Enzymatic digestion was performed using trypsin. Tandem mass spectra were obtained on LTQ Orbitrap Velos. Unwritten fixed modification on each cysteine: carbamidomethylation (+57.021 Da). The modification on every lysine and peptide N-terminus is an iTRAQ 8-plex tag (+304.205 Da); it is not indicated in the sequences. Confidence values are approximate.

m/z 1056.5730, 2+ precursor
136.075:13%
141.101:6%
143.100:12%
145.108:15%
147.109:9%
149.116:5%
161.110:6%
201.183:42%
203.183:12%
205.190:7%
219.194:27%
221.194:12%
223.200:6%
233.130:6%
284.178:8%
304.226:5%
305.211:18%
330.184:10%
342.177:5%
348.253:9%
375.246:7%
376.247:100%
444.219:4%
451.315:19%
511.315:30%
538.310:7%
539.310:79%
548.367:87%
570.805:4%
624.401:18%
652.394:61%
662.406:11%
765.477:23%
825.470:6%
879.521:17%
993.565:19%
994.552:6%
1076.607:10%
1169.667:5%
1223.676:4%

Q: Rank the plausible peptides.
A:
1. AYLLNNM(+15.99)FYNPK	99%

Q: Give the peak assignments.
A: 451.315 -> y_1+, 548.367 -> y_2+, 662.406 -> y_3+, 825.470 -> y_4+, 376.247 -> b_1+, 539.310 -> b_2+, 652.394 -> b_3+, 765.477 -> b_4+, 879.521 -> b_5+, 993.565 -> b_6+, 348.253 -> a_1+, 511.315 -> a_2+, 624.401 -> a_3+, 342.177 -> int LNN, 136.075 -> immonium Y, 305.211 -> intact tag

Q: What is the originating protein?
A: Clathrin heavy chain (CHC, B7G4Y3), residues 879 to 890.

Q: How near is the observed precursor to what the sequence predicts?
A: Calculated m/z: 1056.5740; error: -1.0 ppm.

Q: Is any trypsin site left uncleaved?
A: No missed sites.